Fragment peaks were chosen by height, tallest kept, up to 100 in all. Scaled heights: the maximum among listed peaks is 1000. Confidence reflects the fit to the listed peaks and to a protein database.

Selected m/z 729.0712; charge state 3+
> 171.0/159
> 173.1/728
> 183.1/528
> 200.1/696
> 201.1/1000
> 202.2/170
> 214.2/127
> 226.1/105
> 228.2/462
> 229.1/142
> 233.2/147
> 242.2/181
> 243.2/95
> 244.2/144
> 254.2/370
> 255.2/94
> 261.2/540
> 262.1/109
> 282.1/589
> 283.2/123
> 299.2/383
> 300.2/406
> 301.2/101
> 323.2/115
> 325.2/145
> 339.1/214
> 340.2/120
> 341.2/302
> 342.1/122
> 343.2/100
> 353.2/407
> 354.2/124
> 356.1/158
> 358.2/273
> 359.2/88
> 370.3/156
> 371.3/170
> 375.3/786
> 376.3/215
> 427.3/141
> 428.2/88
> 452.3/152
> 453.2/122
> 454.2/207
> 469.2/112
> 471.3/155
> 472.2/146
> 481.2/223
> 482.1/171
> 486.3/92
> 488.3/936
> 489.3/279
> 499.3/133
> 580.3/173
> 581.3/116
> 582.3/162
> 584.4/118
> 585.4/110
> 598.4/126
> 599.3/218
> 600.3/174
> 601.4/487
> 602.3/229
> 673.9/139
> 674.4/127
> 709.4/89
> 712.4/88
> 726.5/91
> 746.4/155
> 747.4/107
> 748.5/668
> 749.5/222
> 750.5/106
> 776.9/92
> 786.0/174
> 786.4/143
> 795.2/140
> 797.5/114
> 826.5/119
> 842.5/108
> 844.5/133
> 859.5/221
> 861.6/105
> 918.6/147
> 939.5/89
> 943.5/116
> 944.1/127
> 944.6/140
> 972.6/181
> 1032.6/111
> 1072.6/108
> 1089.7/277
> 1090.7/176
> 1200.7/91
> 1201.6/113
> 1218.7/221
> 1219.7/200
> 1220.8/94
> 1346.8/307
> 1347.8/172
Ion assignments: y2 +NK 261.2 | y3 +N 375.3 | y4 +I 488.3 | y5 +I 601.4 | y6 +F 748.5 | y7 +L 861.6 | y8 +G 918.6 | y9 +N 1032.6 | y10 +G 1089.7 | y11 +E 1218.7 | y12 +K 1346.8 | y12++ 673.9 | y17++ 943.5 | b2 +EA 201.1 | b3 +V 300.2 | b4 +A 371.3 | b5 +Q 499.3 | b6 +V 598.4 | b7 +Q 726.5 | y2-NH3 244.2 | y3-NH3 358.2 | y5-NH3 584.4 | b2-H2O 183.1 | b4-H2O 353.2 | b6-H2O 580.3 | b7-NH3 709.4 | a2 173.1 | y4-NH3 or a5 471.3 | b4-H2O iso1 354.2 | y3-NH3 iso1 359.2 | y3 iso1 376.3 | y4 iso1 489.3 | y5 iso1 602.3 | y6 iso1 749.5 | y10 iso1 1090.7 | y11 iso1 1219.7 | y12 iso1 1347.8
Best match: EAVAQVQIKEGNGLFIINNK
Conf.: confident, 99%
Modified residues: none
Formula: C97H161N27O30
Calculated monoisotopic mass: 2184.1903 Da
Bond coverage: 17 of 19
From protein: Small ribosomal subunit protein uS9c (rps9, O20029)
Protein positions: 13-32
Protein's organism: Chlamydomonas reinhardtii
Neutral mass: 2184.192 Da
Order not shown by the fragments: E1-A2, N19-K20

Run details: The sample originates from Chlamydomonas reinhardtii. Sample details: material: cells; genotype: expressing Venus-3xFLAG-tagged chloroplast protein; treatment: anti-FLAG affinity purification; medium: TP medium, air bubbling, 150 umol photons m-2 s-1 light; extract: FLAG pull-down eluate, in-gel tryptic digest. The digestion used trypsin. MS used: Orbitrap Fusion Lumos. Expect fragment mass errors of up to 0.5 m/z.